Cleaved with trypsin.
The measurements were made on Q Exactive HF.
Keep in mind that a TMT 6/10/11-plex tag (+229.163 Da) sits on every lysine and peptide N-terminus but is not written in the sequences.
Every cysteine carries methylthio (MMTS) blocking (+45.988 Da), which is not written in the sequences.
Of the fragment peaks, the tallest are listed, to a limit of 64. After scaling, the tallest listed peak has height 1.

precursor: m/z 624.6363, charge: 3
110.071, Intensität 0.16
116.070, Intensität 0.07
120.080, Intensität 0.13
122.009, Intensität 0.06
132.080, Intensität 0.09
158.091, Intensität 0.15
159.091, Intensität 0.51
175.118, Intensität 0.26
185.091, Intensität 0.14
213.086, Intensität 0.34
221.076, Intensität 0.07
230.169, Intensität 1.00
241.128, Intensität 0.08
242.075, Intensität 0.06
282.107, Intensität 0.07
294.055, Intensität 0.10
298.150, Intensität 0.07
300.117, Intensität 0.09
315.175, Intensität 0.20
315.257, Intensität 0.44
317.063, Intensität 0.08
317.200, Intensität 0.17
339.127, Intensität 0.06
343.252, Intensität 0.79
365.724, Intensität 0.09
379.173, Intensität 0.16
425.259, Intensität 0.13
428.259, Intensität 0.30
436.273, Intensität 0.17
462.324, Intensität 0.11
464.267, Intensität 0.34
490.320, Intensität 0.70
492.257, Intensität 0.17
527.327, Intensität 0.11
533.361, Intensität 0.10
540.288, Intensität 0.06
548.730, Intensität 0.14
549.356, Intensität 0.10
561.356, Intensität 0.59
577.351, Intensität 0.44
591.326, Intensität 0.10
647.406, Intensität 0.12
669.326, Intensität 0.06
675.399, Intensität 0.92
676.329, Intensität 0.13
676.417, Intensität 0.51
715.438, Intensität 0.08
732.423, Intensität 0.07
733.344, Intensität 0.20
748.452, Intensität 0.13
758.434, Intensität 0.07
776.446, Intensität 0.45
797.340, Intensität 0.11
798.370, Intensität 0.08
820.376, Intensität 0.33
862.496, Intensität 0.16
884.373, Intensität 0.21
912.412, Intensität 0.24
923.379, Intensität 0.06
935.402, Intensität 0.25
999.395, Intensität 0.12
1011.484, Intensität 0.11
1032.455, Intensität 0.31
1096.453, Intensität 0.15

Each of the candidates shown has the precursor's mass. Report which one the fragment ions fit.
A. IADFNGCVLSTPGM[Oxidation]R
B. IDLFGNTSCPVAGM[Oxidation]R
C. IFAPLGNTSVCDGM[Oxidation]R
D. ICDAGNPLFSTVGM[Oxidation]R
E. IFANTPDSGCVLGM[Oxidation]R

E, sequence IFANTPDSGCVLGM[Oxidation]R.

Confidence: 99%
Explained peaks: 175.118 [y1], 379.173 [y3], 492.257 [y4], 591.326 [y5], 797.340 [y7], 884.373 [y8], 999.395 [y9], 1096.453 [y10], 548.730 [y10^2], 343.252 [b1], 490.320 [b2], 561.356 [b3], 675.399 [b4], 776.446 [b5], 158.091 [y1-17], 315.175 [y3-64], 428.259 [y4-64], 527.327 [y5-64], 733.344 [y7-64], 820.376 [y8-64], 935.402 [y9-64], 1032.455 [y10-64], 758.434 [b5-18], 315.257 [a1], 462.324 [a2], 533.361 [a3], 647.406 [a4], 748.452 [a5], 185.091 [int(PD-28)], 213.086 [int(PD)], 282.107 [int(PDS-18)], 294.055 [int(SGC)], 300.117 [int(PDS)], 120.080 [immonium F], 230.169 [whole tag]
Probable co-eluting peptide: SFLVWVNEEDHLR (3+, m/z 624.99): 425.259 [y3], 464.267 [b2], 540.288 [y4], 577.351 [b3], 669.326 [y5], 676.417 [b4], 798.370 [y6], 862.496 [b5], 912.412 [y7], 1011.484 [y8]